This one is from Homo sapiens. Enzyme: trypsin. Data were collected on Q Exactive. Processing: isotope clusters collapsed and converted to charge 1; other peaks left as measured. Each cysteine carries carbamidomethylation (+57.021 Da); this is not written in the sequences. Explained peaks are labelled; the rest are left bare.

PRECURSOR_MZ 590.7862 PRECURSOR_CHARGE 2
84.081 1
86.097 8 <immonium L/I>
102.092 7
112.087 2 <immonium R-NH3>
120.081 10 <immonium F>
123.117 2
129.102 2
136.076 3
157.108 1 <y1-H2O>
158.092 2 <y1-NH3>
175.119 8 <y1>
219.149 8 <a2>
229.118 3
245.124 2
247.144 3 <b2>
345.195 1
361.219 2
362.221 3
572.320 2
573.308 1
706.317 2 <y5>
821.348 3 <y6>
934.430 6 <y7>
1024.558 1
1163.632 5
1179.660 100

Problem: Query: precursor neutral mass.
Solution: (m/z − 1.00728) × 2 = 1179.558 Da.

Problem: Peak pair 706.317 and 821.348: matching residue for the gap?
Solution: The step is 115.031; aspartate (D) has residue mass 115.027 and matches it.

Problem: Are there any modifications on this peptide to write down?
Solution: No modification to report.

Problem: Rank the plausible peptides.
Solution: FVIDCEIER, 0.99

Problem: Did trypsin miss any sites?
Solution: The peptide contains none.